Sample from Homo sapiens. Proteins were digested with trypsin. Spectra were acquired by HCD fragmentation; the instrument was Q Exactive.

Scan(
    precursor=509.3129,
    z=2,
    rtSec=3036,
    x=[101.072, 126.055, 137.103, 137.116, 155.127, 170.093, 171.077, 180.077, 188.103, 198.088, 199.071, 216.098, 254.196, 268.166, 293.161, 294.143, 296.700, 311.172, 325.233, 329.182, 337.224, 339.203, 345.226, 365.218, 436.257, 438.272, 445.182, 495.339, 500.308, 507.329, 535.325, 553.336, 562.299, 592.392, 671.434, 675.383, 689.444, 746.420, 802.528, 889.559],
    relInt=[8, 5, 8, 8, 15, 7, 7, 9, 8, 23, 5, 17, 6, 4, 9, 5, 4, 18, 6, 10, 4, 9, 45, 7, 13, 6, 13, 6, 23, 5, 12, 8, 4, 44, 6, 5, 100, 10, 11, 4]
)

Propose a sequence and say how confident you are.
1) QSLPPGLAVK(+8)	very strong, 99%

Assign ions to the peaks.
101.072	a1
137.116	y1-H2O
155.127	y1
188.103	a2
198.088	b2-H2O
199.071	b2-NH3
216.098	b2
254.196	y2
268.166	int PGL
296.700	y6++
311.172	b3-H2O
325.233	y3
329.182	b3
339.203	int PGLA
345.226	y7++
365.218	int LPPG
436.257	int PPGLA
438.272	int PGLAV
495.339	y5
500.308	parent-H2O++
535.325	int PPGLAV
562.299	b6-H2O
592.392	y6
675.383	b7-H2O
689.444	y7
746.420	b8-H2O
802.528	y8
889.559	y9